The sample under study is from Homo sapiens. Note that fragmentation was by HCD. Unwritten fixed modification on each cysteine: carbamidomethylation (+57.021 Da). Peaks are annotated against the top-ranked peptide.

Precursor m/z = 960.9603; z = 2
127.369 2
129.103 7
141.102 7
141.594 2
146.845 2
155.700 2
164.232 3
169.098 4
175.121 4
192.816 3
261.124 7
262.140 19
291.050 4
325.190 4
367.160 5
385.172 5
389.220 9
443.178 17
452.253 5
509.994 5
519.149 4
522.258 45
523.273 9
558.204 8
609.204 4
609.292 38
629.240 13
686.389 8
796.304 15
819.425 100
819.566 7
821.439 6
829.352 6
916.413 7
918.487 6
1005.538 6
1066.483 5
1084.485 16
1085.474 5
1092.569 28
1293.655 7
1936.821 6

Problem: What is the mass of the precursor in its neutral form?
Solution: It is 1919.906 Da, since (m/z − 1.00728) × 2 gives that value.

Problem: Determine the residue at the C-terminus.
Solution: That is aspartate (D).

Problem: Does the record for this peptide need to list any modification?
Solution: No modifications to list.

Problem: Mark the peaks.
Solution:
141.10 → a2
169.10 → b2
261.12 → internal PY
262.14 → y2
367.16 → b4-H2O
385.17 → b4
389.22 → internal PYK
443.18 → internal PSEE
522.26 → y4
558.20 → internal PSEED
609.29 → y5
629.24 → b6
686.39 → internal PISPYK
819.43 → y7
829.35 → b8
918.49 → y8
1005.54 → y9
1084.49 → b11-H2O
1092.57 → y10

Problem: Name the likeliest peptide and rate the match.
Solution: {"APSEEDSLSSVPISPYKD": "99%"}

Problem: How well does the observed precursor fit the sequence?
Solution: The theoretical value, m/z 960.9573, yields a relative error of +3.1 ppm.

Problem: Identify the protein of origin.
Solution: Small ribosomal subunit protein mS40 (MRPS18B, Q9Y676), residues 36 to 53.